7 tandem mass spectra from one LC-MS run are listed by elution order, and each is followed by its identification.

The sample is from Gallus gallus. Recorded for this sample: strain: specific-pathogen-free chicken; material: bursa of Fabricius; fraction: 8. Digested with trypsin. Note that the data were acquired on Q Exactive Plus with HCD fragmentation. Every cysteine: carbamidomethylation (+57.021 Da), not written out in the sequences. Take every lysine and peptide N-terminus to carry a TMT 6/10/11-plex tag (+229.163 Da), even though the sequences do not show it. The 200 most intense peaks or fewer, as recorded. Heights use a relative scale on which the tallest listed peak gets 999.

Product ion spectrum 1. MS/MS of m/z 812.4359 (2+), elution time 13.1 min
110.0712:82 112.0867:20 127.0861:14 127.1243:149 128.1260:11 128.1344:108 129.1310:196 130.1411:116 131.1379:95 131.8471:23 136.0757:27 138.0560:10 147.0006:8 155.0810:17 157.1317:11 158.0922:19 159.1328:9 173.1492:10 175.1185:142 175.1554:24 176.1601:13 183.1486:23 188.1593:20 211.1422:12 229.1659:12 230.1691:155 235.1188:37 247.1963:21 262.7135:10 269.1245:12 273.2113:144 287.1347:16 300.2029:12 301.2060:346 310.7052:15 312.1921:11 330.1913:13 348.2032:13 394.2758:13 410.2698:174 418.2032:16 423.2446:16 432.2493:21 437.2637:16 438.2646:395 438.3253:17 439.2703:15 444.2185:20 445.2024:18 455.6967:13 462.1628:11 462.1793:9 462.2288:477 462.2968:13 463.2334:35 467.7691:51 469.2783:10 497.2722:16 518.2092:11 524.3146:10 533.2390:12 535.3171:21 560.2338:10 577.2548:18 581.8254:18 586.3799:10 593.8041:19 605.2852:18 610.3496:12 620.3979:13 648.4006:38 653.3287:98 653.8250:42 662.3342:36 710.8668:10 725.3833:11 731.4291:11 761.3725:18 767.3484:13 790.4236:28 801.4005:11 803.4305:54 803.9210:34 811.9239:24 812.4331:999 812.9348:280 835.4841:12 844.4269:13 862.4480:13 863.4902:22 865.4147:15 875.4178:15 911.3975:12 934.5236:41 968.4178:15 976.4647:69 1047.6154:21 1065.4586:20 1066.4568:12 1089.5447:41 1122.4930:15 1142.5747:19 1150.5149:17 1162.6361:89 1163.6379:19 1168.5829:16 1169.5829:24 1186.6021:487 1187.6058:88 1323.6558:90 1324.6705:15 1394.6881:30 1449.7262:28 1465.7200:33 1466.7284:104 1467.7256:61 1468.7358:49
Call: AHPITNAIDGTER
How sure: confident
Next best: none close
Modifications: only the fixed ones | Calculated mass: 1622.8579 Da | Precursor mass error: -0.4 ppm
Ion assignments: y1 at 175.1185 | y4 at 462.2288 | y5 at 577.2548 | y7 at 761.3725 | y8 at 875.4178 | y9 at 976.4647 | y10 at 1089.5447 | y11 at 1186.6021 | y11^2+ at 593.8041 | y12 at 1323.6558 | y12^2+ at 662.3342 | b1 at 301.2060 | b2 at 438.2646 | b3 at 535.3171 | b4 at 648.4006 | b6 at 863.4902 | b6^2+ at 432.2493 | b7 at 934.5236 | b7^2+ at 467.7691 | b8 at 1047.6154 | b8^2+ at 524.3146 | b9 at 1162.6361 | b9^2+ at 581.8254 | b12^2+ at 725.3833 | y1-NH3 at 158.0922 | y2-NH3 at 287.1347 | y4-H2O at 444.2185 | y4-NH3 at 445.2024 | y5-NH3 at 560.2338 | y11-H2O at 1168.5829 | y11-NH3 at 1169.5829 | y12-H2O^2+ at 653.3287 | b6-H2O^2+ at 423.2446 | a1 at 273.2113 | a2 at 410.2698 | p-H2O^2+ at 803.4305 | p-NH3^2+ at 803.9210 | p^2+ at 812.4331 | internal PI-CO at 183.1486 | internal PI at 211.1422 | internal HP at 235.1188 | internal PIT at 312.1921 | internal HPI at 348.2032 | internal PITNA at 497.2722 | internal PITNAI at 610.3496 | imm(H) at 110.0712 | imm(R-NH3) at 112.0867 | whole tag at 230.1691 | tag reporter at 127.1243 | tag reporter at 128.1260 | tag reporter at 128.1344 | tag reporter at 129.1310 | tag reporter at 130.1411 | tag reporter at 131.1379 | b2 M+1 at 439.2703 | y4 M+1 at 463.2334 | y12-H2O^2+ M+1 at 653.8250 | p^2+ M+1 at 812.9348 | b9 M+1 at 1163.6379 | y11 M+1 at 1187.6058 | y12 M+1 at 1324.6705

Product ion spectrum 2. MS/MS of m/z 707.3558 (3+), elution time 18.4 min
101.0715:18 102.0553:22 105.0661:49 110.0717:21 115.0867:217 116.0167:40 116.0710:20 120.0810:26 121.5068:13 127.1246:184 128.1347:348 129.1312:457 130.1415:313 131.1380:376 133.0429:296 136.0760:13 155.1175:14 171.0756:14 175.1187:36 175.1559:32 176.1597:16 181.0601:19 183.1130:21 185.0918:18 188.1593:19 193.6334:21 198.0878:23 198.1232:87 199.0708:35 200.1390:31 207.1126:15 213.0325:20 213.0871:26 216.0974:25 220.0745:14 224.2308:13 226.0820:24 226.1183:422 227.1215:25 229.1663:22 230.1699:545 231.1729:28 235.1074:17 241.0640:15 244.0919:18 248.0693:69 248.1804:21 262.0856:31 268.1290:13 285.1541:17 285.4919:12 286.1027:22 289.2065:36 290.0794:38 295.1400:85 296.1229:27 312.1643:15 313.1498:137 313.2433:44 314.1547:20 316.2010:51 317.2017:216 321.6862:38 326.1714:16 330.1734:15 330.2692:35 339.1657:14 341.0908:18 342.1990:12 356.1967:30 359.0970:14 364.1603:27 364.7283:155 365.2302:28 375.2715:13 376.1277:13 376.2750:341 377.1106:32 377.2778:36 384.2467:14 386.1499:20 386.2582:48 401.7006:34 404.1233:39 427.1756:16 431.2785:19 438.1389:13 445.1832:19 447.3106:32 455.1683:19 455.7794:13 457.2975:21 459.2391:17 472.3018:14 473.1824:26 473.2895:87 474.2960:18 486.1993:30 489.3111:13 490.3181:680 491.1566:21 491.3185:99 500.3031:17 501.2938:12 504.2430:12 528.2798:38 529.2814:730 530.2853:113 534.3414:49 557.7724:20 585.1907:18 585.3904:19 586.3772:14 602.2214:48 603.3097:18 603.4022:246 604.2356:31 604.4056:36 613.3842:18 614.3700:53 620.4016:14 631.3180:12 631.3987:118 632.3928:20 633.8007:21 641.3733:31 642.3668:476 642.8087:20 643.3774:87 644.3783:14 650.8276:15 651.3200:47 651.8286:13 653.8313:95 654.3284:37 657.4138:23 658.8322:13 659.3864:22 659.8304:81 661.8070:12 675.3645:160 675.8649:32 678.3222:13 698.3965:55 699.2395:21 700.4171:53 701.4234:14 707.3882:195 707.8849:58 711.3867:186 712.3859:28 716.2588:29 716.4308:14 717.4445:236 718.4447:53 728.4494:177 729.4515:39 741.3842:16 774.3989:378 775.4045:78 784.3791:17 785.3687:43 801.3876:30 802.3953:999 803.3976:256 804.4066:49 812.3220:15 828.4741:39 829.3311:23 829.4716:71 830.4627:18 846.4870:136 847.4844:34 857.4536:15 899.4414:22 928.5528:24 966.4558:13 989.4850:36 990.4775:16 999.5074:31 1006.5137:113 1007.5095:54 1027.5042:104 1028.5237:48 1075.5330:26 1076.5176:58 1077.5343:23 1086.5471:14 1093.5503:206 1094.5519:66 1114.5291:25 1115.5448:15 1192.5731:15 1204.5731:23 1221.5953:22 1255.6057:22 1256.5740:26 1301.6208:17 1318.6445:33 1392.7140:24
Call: SPDLCPQSCENLNK
How sure: confident
Next best: none close
Modifications: only the fixed ones | Calculated mass: 2119.0444 Da | Precursor mass error: +0.6 ppm | From protein: von Willebrand factor (VWF, F5XVB5) | Location: 1121-1134
Ion assignments: y1 at 376.2750 | y2 at 490.3181 | y3 at 603.4022 | y4 at 717.4445 | y5 at 846.4870 | y6 at 1006.5137 | y7 at 1093.5503 | y9^2+ at 659.8304 | b1 at 317.2017 | b3 at 529.2814 | b4 at 642.3668 | b5 at 802.3953 | b6 at 899.4414 | b7 at 1027.5042 | b8 at 1114.5291 | y2-NH3 at 473.2895 | y3-H2O at 585.3904 | y3-NH3 at 586.3772 | y4-NH3 at 700.4171 | y5-H2O at 828.4741 | y6-NH3 at 989.4850 | y7-H2O at 1075.5330 | y7-NH3 at 1076.5176 | y8-NH3 at 1204.5731 | y9-H2O^2+ at 650.8276 | y9-NH3^2+ at 651.3200 | b5-H2O at 784.3791 | a1 at 289.2065 | a2 at 386.2582 | a4 at 614.3700 | a5 at 774.3989 | a7 at 999.5074 | a8 at 1086.5471 | internal PD-CO at 185.0918 | internal QS-H2O at 198.0878 | internal PQ-CO at 198.1232 | internal PD at 213.0871 | internal QS at 216.0974 | internal SC-CO at 220.0745 | internal EN-H2O at 226.0820 | internal PQ at 226.1183 | internal EN at 244.0919 | internal SC at 248.0693 | internal CE-CO at 262.0856 | internal CE at 290.0794 | internal PQS-H2O at 295.1400 | internal PQS at 313.1498 | internal PDL at 326.1714 | internal QSC at 376.1277 | internal SCE at 377.1106 | internal CPQ at 386.1499 | internal CEN at 404.1233 | internal CPQS at 473.1824 | internal PDLC at 486.1993 | internal SCEN at 491.1566 | internal PQSCE at 602.2214 | imm(Q) at 101.0715 | imm(E) at 102.0553 | imm(C(cam)) at 133.0429 | whole tag at 230.1699 | tag reporter at 127.1246 | tag reporter at 128.1347 | tag reporter at 129.1312 | tag reporter at 130.1415 | tag reporter at 131.1380 | internal PQ M+1 at 227.1215 | whole tag M+1 at 231.1729 | internal PQS M+1 at 314.1547 | y1 M+1 at 377.2778 | y2-NH3 M+1 at 474.2960 | y2 M+1 at 491.3185 | b3 M+1 at 530.2853 | y3 M+1 at 604.4056 | y4-NH3 M+1 at 701.4234 | y4 M+1 at 718.4447 | a5 M+1 at 775.4045 | b5 M+1 at 803.3976 | b5 M+2 at 804.4066 | y5 M+1 at 847.4844 | y6 M+1 at 1007.5095 | y7 M+1 at 1094.5519

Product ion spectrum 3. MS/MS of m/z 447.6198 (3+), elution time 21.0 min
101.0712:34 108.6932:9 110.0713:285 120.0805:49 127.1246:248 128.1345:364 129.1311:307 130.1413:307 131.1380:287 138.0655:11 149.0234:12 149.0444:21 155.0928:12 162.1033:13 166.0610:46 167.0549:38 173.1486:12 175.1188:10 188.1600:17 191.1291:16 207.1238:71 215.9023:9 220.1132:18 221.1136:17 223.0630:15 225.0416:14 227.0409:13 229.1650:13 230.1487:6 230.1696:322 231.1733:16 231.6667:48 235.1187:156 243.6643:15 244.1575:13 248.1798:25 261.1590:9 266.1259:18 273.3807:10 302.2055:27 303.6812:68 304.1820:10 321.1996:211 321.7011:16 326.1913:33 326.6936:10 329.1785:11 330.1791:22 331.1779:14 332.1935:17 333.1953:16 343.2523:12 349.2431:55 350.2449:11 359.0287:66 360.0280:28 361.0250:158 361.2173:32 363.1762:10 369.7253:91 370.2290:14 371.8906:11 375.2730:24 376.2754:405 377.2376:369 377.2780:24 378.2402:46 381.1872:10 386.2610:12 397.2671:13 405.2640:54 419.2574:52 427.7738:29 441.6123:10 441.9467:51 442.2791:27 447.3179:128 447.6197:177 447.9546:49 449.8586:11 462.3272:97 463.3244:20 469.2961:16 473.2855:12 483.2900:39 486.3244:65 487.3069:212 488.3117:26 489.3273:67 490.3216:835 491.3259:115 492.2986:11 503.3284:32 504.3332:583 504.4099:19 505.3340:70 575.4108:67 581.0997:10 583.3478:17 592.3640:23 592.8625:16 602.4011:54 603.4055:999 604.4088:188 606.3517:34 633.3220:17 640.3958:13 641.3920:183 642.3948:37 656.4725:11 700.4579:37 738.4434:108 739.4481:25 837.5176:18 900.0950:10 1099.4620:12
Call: FILPHQK
How sure: confident
Next best: none close
Modifications: only the fixed ones | Calculated mass: 1339.8382 Da | Precursor mass error: -0.5 ppm | From protein: Tyrosine-protein kinase BAZ1B (BAZ1B, A0A8V1AMK9) | Location: 935-941
Ion assignments: y1 at 376.2754 | y2 at 504.3332 | y3 at 641.3920 | y3^2+ at 321.1996 | y4 at 738.4434 | y4^2+ at 369.7253 | b1 at 377.2376 | b2 at 490.3216 | b3 at 603.4055 | b4 at 700.4579 | b5 at 837.5176 | b5^2+ at 419.2574 | b6^2+ at 483.2900 | y2-H2O at 486.3244 | y2-NH3 at 487.3069 | y2-NH3^2+ at 244.1575 | a1 at 349.2431 | a2 at 462.3272 | a3 at 575.4108 | p-H2O^3+ at 441.6123 | p-NH3^3+ at 441.9467 | p^3+ at 447.6197 | internal PH-CO at 207.1238 | internal PH at 235.1187 | internal HQ at 266.1259 | internal PHQ at 363.1762 | imm(Q) at 101.0712 | imm(H) at 110.0713 | imm(F) at 120.0805 | whole tag at 230.1696 | tag reporter at 127.1246 | tag reporter at 128.1345 | tag reporter at 129.1311 | tag reporter at 130.1413 | tag reporter at 131.1380 | whole tag M+1 at 231.1733 | y3^2+ M+1 at 321.7011 | a1 M+1 at 350.2449 | y4^2+ M+1 at 370.2290 | y1 M+1 at 377.2780 | b1 M+1 at 378.2402 | p-NH3^3+ M+1 at 442.2791 | p^3+ M+1 at 447.9546 | y2-NH3 M+1 at 488.3117 | b2 M+1 at 491.3259 | y2 M+1 at 505.3340 | b3 M+1 at 604.4088 | y3 M+1 at 642.3948 | y4 M+1 at 739.4481

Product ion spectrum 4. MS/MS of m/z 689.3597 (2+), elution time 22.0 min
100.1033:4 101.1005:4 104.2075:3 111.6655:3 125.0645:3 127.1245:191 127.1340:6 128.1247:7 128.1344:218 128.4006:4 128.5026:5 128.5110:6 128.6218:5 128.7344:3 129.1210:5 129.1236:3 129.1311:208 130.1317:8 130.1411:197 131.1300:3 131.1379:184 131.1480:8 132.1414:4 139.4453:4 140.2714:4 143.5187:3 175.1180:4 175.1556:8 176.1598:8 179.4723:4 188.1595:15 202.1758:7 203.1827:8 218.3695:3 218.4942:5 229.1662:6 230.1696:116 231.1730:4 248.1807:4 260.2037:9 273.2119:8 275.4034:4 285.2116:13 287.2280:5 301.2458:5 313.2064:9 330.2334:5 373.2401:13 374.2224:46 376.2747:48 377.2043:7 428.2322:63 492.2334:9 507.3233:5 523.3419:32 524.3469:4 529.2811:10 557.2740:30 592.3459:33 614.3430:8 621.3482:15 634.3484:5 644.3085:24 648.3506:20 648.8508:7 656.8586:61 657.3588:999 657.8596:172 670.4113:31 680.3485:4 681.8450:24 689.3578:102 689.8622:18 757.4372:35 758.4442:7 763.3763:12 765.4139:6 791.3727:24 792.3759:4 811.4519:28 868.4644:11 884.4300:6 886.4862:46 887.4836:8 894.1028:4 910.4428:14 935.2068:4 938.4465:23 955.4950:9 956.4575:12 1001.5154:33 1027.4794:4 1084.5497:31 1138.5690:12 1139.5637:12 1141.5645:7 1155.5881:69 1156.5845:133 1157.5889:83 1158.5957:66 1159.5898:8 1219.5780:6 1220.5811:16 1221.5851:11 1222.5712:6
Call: M(+15.99)DESFFK
How sure: fairly confident
Next best: none close
Modifications: oxidation on M1 | Calculated mass: 1376.7052 Da | Precursor mass error: -0.2 ppm
Ion assignments: y1 at 376.2747 | y2 at 523.3419 | y3 at 670.4113 | y4 at 757.4372 | y5 at 886.4862 | y6 at 1001.5154 | b1 at 377.2043 | b2 at 492.2334 | b2-CH4SO at 428.2322 | b3-CH4SO at 557.2740 | b4-CH4SO at 644.3085 | b5-CH4SO at 791.3727 | b6-CH4SO at 938.4465 | p-CH4SO^2+ at 657.3588 | p-H2O^2+ at 680.3485 | p^2+ at 689.3578 | whole tag at 230.1696 | tag reporter at 127.1245 | tag reporter at 127.1340 | tag reporter at 128.1247 | tag reporter at 128.1344 | tag reporter at 129.1311 | tag reporter at 130.1317 | tag reporter at 130.1411 | tag reporter at 131.1379 | tag reporter at 131.1480 | tag reporter M+1 at 132.1414 | whole tag M+1 at 231.1730 | y2 M+1 at 524.3469 | p-CH4SO^2+ M+1 at 657.8596 | p^2+ M+1 at 689.8622 | y4 M+1 at 758.4442 | b5-CH4SO M+1 at 792.3759 | y5 M+1 at 887.4836

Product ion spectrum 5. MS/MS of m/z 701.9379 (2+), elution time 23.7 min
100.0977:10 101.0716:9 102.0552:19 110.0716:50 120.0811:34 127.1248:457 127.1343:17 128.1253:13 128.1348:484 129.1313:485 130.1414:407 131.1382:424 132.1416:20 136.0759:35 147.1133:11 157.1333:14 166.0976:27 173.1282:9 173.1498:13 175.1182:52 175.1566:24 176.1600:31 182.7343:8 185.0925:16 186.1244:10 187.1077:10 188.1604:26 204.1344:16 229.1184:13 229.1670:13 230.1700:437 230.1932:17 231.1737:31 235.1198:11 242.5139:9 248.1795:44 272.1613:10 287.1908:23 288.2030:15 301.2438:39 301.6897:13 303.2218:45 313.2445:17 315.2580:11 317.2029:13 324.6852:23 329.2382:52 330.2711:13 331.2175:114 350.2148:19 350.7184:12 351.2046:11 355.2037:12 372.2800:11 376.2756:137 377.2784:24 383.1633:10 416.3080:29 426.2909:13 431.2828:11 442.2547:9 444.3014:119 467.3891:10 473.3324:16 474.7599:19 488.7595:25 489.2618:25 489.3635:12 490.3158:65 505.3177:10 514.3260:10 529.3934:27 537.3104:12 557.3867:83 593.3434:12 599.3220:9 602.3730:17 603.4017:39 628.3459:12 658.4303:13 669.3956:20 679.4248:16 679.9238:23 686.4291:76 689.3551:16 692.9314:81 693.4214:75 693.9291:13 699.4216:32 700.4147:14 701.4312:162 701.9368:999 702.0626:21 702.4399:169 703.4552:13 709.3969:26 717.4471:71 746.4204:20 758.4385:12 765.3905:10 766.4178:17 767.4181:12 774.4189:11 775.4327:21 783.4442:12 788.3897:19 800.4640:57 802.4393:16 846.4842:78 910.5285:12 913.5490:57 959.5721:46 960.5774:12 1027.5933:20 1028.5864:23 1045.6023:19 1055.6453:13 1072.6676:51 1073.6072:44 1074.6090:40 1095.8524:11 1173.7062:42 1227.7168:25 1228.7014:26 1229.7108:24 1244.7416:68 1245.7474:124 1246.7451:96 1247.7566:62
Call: TLIENLNK
How sure: confident
Next best: none close
Modifications: only the fixed ones | Calculated mass: 1401.8597 Da | Precursor mass error: +1.1 ppm | From protein: alpha-1,2-Mannosidase (EDEM3, A0A8V0YJ07) | Location: 429-436
Ion assignments: y1 at 376.2756 | y2 at 490.3158 | y3 at 603.4017 | y4 at 717.4471 | y5 at 846.4842 | y6 at 959.5721 | y7 at 1072.6676 | b1 at 331.2175 | b2 at 444.3014 | b3 at 557.3867 | b4 at 686.4291 | b5 at 800.4640 | b6 at 913.5490 | b7 at 1027.5933 | y7-NH3 at 1055.6453 | b2-H2O at 426.2909 | b5-NH3 at 783.4442 | a1 at 303.2218 | a2 at 416.3080 | a3 at 529.3934 | a4 at 658.4303 | p-H2O^2+ at 692.9314 | p-NH3^2+ at 693.4214 | p^2+ at 701.9368 | imm(E) at 102.0552 | whole tag at 230.1700 | tag reporter at 127.1248 | tag reporter at 127.1343 | tag reporter at 128.1253 | tag reporter at 128.1348 | tag reporter at 129.1313 | tag reporter at 130.1414 | tag reporter at 131.1382 | tag reporter M+1 at 132.1416 | whole tag M+1 at 231.1737 | y1 M+1 at 377.2784 | p-NH3^2+ M+1 at 693.9291 | p^2+ M+1 at 702.4399 | y6 M+1 at 960.5774

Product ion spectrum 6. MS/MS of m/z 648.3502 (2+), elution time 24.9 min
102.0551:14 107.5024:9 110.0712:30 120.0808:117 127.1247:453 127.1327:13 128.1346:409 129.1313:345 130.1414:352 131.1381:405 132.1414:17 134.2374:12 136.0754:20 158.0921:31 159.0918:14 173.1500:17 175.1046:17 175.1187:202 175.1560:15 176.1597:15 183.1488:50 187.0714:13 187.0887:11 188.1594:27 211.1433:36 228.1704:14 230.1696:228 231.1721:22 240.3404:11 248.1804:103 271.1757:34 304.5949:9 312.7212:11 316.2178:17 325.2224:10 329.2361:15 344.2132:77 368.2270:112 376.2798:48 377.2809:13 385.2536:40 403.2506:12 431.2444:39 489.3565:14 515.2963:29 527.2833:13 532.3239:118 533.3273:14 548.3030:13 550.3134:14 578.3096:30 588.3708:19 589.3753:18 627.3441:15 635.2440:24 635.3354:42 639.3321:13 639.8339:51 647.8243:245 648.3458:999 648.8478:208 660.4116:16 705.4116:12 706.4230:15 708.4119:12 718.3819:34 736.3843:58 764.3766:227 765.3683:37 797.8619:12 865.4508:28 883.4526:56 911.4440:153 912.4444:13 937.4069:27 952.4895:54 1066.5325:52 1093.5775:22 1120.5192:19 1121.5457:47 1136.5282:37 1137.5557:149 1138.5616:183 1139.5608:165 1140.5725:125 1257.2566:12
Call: NSFGEFPLR
How sure: confident
Next best: none close
Modifications: only the fixed ones | Calculated mass: 1294.6873 Da | Precursor mass error: -1.1 ppm | From protein: SKI2 subunit of superkiller complex (SKIV2L, A0A8V0ZZI7) | Location: 761-769
Ion assignments: y1 at 175.1187 | y3 at 385.2536 | y4 at 532.3239 | y6 at 718.3819 | y7 at 865.4508 | y8 at 952.4895 | b1 at 344.2132 | b2 at 431.2444 | b3 at 578.3096 | b4 at 635.3354 | b5 at 764.3766 | b6 at 911.4440 | y1-NH3 at 158.0921 | y2-NH3 at 271.1757 | y3-NH3 at 368.2270 | y4-NH3 at 515.2963 | a1 at 316.2178 | a2 at 403.2506 | a3 at 550.3134 | a5 at 736.3843 | a6 at 883.4526 | p-NH3^2+ at 639.8339 | p^2+ at 648.3458 | internal PL-CO at 183.1488 | internal GE at 187.0714 | internal PL at 211.1433 | imm(E) at 102.0551 | imm(F) at 120.0808 | whole tag at 230.1696 | tag reporter at 127.1247 | tag reporter at 127.1327 | tag reporter at 128.1346 | tag reporter at 129.1313 | tag reporter at 130.1414 | tag reporter at 131.1381 | tag reporter M+1 at 132.1414 | whole tag M+1 at 231.1721 | y4 M+1 at 533.3273 | p^2+ M+1 at 648.8478 | b6 M+1 at 912.4444

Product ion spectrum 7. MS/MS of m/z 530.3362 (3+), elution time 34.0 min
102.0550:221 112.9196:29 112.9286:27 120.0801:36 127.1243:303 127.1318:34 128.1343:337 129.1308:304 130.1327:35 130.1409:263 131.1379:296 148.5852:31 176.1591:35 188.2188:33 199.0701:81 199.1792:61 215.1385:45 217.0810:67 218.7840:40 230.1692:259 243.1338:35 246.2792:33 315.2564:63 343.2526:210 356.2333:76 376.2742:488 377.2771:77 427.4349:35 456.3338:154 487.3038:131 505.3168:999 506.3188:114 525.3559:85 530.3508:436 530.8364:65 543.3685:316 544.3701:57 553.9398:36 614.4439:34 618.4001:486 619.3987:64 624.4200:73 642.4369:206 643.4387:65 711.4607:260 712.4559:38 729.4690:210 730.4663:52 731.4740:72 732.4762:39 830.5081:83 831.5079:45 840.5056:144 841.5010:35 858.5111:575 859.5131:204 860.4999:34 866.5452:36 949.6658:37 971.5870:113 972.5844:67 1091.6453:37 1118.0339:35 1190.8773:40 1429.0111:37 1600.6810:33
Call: ILSVSELLEK
How sure: confident
Next best: none close
Modifications: only the fixed ones | Calculated mass: 1587.9853 Da | Precursor mass error: +0.9 ppm | From protein: NBAS subunit of NRZ tethering complex (NBAS, A0A8V0XHP1) | Location: 1044-1053
Ion assignments: y1 at 376.2742 | y2 at 505.3168 | y3 at 618.4001 | b1 at 343.2526 | b2 at 456.3338 | b3 at 543.3685 | b4 at 642.4369 | b5 at 729.4690 | b6 at 858.5111 | b7 at 971.5870 | y2-H2O at 487.3038 | b3-H2O at 525.3559 | b4-H2O at 624.4200 | b5-H2O at 711.4607 | b6-H2O at 840.5056 | a1 at 315.2564 | a4 at 614.4439 | internal SE-H2O at 199.0701 | internal EL-CO at 215.1385 | internal SE at 217.0810 | internal EL at 243.1338 | imm(E) at 102.0550 | whole tag at 230.1692 | tag reporter at 127.1243 | tag reporter at 127.1318 | tag reporter at 128.1343 | tag reporter at 129.1308 | tag reporter at 130.1327 | tag reporter at 130.1409 | tag reporter at 131.1379 | y1 M+1 at 377.2771 | y2 M+1 at 506.3188 | b3 M+1 at 544.3701 | y3 M+1 at 619.3987 | b4 M+1 at 643.4387 | b5 M+1 at 730.4663 | b6 M+1 at 859.5131 | b7 M+1 at 972.5844